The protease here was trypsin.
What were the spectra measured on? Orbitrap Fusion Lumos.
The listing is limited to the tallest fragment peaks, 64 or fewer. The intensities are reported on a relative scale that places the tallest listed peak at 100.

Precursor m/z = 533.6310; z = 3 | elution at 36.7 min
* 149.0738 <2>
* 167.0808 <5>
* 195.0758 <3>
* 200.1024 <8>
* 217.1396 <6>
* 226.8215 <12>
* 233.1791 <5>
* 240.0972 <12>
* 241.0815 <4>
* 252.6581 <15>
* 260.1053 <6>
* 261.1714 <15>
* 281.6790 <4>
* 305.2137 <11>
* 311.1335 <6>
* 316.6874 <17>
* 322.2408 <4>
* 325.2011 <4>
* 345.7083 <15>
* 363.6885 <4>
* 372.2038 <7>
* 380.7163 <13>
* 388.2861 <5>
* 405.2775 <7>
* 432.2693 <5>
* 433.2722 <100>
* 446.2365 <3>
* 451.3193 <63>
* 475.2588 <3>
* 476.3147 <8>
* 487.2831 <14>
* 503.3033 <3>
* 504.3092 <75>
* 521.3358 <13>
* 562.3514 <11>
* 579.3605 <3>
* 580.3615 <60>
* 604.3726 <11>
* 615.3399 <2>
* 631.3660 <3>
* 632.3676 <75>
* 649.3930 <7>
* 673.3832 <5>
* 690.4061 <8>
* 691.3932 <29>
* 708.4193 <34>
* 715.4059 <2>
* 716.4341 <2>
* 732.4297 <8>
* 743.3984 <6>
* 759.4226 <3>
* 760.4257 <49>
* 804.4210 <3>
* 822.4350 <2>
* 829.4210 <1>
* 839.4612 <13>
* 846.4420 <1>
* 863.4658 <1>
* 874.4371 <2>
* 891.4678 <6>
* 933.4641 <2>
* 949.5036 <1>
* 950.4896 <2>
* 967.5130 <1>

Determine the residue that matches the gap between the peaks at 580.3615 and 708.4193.
The spacing of 128.0578 matches glutamine (Q), whose residue mass is 128.0586.

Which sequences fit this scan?
1. (tmtpro)-QAQQMQEK(tmtpro) [99%]

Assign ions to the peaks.
451.3193 → y1
580.3615 → y2
708.4193 → y3
839.4612 → y4
967.5130 → y5
433.2722 → b1
504.3092 → b2
632.3676 → b3
760.4257 → b4
891.4678 → b5
562.3514 → y2-H2O
281.6790 → y2-H2O 2+
690.4061 → y3-H2O
691.3932 → y3-NH3
345.7083 → y3-H2O 2+
822.4350 → y4-NH3
949.5036 → y5-H2O
950.4896 → y5-NH3
475.2588 → y5-H2O 2+
487.2831 → b2-NH3
615.3399 → b3-NH3
743.3984 → b4-NH3
874.4371 → b5-NH3
405.2775 → a1
476.3147 → a2
604.3726 → a3
732.4297 → a4
863.4658 → a5
200.1024 → internal AQ
260.1053 → internal QM
305.2137 → cleaved tag

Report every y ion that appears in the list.
y1, y2, y3, y4 and y5.

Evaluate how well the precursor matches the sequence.
Since the calculated m/z is 533.6321, the error works out to -2.0 ppm.

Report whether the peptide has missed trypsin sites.
Missed sites: 0.